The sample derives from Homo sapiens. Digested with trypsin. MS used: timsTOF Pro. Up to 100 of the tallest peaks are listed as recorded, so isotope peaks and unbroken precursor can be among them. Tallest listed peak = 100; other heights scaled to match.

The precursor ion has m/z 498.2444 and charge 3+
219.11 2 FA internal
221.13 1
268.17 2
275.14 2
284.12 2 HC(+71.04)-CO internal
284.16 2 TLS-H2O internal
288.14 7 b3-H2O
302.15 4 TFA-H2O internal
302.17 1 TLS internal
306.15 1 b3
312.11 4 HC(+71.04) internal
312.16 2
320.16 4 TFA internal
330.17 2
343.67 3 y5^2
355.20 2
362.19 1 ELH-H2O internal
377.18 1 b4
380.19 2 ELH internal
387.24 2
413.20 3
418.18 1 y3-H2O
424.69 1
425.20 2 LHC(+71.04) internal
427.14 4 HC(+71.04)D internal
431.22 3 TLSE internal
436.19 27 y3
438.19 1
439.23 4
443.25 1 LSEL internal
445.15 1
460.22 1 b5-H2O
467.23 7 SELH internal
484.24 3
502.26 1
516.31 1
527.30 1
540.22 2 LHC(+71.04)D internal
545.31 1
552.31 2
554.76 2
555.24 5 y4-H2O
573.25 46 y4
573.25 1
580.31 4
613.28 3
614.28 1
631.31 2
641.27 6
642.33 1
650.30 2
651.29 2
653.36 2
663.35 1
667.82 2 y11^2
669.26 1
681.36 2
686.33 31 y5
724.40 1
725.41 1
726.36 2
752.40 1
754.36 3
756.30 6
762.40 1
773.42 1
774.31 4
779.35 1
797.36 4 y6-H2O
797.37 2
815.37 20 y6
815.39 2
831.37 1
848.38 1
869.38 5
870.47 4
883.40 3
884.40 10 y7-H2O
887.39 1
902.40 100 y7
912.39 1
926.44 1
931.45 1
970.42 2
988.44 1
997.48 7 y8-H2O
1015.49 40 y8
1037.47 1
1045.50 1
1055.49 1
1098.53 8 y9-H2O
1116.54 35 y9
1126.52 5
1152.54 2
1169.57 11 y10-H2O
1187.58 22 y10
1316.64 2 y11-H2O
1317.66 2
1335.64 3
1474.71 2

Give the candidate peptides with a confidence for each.
GTFATLSELHC(+71.04)DK [confident, 99%]

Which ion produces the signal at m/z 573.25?
The peak at m/z 573.25 is y4: the last 4 residues (HCDK), charge 1+.

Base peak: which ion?
The ion y7 accounts for m/z 902.40: the last 7 residues (SELHCDK), charge 1+.